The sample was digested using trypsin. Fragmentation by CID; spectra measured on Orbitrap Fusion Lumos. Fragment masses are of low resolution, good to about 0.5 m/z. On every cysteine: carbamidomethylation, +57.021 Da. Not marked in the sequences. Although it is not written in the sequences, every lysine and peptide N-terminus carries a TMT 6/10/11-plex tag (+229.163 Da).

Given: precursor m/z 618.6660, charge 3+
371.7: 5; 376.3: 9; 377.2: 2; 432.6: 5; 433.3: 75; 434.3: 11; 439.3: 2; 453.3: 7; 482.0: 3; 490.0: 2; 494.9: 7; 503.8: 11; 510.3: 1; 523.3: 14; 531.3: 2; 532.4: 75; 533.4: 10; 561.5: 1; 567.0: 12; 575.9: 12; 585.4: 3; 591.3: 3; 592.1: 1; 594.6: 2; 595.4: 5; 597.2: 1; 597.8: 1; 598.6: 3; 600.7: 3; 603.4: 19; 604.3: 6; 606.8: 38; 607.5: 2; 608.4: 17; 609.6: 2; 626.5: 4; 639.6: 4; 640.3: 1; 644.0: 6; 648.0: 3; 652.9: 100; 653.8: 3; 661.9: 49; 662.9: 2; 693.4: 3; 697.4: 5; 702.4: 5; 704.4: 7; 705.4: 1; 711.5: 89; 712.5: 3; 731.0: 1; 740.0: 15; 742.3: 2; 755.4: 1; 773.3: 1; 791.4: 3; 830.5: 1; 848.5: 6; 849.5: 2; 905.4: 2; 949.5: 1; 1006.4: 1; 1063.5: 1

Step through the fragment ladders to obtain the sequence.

The neutral mass is 1852.976 Da for the 3+ precursor at m/z 618.6660.

y series, read from the C-terminus, beginning at water plus a proton (19.018):
y1 376.3: +357.3 = K(+229.16)
y2 433.3: +57.0 = G
y3 532.4: +99.1 = V
y4 603.4: +71.0 = A
y5 704.4: +101.0 = T
y6 791.4: +87.0 = S
y7 848.5: +57.1 = G
y8 949.5: +101.0 = T
Last y -> MH+ (whole peptide): 904.5 = residues not identified by this step

With a proton (1.007) as the starting point, the b ladder from the N-terminus reads:
b? 595.4: +594.4 = residues not identified by this step
b? 742.3: +146.9 = maybe F, or M(+15.99)
b? 1063.5: +321.2 = residues not identified by this step

Between the cleavages of b 742.3 and y 949.5, by the precursor mass: 163.2 = Y

So far the sequence reads [gap 594.4][gap 146.9]YTGSTAVGK, with masses in place of the unread parts.

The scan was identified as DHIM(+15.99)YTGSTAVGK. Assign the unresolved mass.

594.4 = (+229.16)-DHI (calculated 594.333)
146.9 = M(+15.99) (calculated 147.035)
The whole peptide comes to 1852.976 Da, against 1852.976 measured.

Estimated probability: 0.98
Matched peaks: y1 376.3, y2 433.3, y3 532.4, y4 603.4, y5 704.4, y6 791.4, y7 848.5, y8 949.5, b3 595.4, b4 742.3, b4^2 371.7, b5^2 453.3, b6^2 503.8, b7 1063.5, b8^2 575.9, b9^2 626.5, b10^2 661.9, b11^2 711.5, b12^2 740.0, y4-18 585.4, b7-18^2 523.3, b8-18^2 567.0, b10-18^2 652.9, y1 isotope 377.2, y2 isotope 434.3, y3 isotope 533.4, y4 isotope 604.3, y5 isotope 705.4, y7 isotope 849.5